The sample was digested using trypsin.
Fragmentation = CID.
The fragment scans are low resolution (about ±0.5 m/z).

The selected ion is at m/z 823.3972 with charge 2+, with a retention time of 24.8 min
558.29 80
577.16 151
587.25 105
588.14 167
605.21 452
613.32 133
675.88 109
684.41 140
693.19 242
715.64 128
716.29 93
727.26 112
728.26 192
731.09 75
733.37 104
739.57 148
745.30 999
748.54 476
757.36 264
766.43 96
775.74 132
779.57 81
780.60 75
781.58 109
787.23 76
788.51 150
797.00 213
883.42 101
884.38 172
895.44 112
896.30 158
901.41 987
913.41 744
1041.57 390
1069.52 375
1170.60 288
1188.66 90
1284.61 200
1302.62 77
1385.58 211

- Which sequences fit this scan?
  NTQNFKPAPATNTQN
Confidence: 99%
Lower-ranked matches: none in contention

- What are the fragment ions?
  [(577.16, "y5 or a5"), (587.25, "b5-H2O"), (588.14, "b5-NH3"), (605.21, "b5"), (716.29, "b6-NH3"), (727.26, "y7-H2O"), (728.26, "y7-NH3"), (733.37, "b6"), (745.30, "y7"), (757.36, "b14++ or y14-H2O++"), (766.43, "y14++"), (883.42, "b8-H2O"), (884.38, "b8-NH3"), (895.44, "y9-H2O"), (901.41, "b8"), (913.41, "y9"), (1041.57, "y10"), (1069.52, "b10"), (1170.60, "b11"), (1188.66, "y11"), (1284.61, "b12"), (1302.62, "y12"), (1385.58, "b13")]

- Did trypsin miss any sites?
  The peptide contains none.

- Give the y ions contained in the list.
  y7, y9, y10, y11, y12 and y14.

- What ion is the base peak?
  m/z 745.30 is identified as y7, representing the last 7 residues (PATNTQN), charge 1+.

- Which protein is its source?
  Glutamate receptor 3 (Gria3, Q9Z2W9, Mus musculus), residues 856 to 870 (other genes whose proteins hold it: 1).